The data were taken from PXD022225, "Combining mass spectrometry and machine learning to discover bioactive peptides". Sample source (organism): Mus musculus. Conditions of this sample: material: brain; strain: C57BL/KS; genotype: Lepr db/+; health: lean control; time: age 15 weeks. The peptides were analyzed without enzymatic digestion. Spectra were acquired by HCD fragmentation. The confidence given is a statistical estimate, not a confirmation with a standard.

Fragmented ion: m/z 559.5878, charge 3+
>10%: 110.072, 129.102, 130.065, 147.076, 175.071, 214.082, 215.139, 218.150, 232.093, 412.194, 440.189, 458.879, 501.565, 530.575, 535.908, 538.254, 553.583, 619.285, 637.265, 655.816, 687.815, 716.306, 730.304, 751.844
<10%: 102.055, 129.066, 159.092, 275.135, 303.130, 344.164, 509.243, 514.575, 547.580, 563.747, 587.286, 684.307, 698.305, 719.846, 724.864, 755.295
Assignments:
- 218.15: y(2) +KA
- 619.29: y(11)²⁺
- 687.82: y(12)²⁺ +H
- 751.84: y(14)²⁺ +GA
- 501.57: y(14)³⁺
- 530.58: y(15)³⁺ +S
- 175.07: b(2) +SS
- 232.09: b(3) +G
- 303.13: b(4) +A
- 440.19: b(5) +H
- 755.30: b(8) +GEE
- 563.75: b(12)²⁺
- 637.27: b(13)²⁺ +M(ox)
- 730.30: b(14)²⁺ +W
- 587.29: y(11)-CH4SO²⁺
- 655.82: y(12)-CH4SO²⁺
- 719.85: y(14)-CH4SO²⁺
- 214.08: b(3)-H2O
- 147.08: a(2)
- 275.14: a(4)
- 412.19: a(5)
- 538.25: precursor-CH4SO³⁺
- 553.58: precursor-H2O³⁺
- 102.06: imm E
- 110.07: imm H
- 159.09: imm W
First choice: SSGAHGEEGSARM(ox)WKA
Certainty: near certain
Modified residues: oxidation on M13
Elemental formula: C68H105N23O25S
Precursor mass error: +2.6 ppm
Intensity explained: 61%
Bond coverage: 9 of 15
Protein match: Cytochrome c oxidase subunit 6A1, mitochondrial (Cox6a1, P43024)
Organism: Mus musculus
Stretches of unproven order: G6-E8, G9-R12, K15-A16